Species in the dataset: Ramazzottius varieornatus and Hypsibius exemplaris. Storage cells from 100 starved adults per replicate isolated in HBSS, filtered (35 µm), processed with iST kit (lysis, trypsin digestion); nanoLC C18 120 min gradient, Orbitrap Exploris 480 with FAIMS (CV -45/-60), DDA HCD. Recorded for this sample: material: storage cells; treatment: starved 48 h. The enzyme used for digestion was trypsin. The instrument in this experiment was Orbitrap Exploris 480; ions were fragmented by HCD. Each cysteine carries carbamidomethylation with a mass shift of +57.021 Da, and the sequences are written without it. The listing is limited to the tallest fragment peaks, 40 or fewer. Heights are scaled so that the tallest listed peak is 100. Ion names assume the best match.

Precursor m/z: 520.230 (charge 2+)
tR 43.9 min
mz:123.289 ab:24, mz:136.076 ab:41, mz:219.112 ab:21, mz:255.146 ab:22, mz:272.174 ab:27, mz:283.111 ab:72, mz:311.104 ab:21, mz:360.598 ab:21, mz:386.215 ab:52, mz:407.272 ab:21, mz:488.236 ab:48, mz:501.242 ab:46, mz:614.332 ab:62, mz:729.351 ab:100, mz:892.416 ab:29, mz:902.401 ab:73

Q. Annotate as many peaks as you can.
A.
y2 +PR 272.174
y3 +N 386.215
y4 +D 501.242
y5 +L 614.332
y6 +D 729.351
y7 +Y 892.416
b2 +M(ox)Y 311.104
y2-17 255.146
a2 283.111
immonium Y 136.076

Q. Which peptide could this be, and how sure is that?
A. M(ox)YDLDNPR (confidence 99%)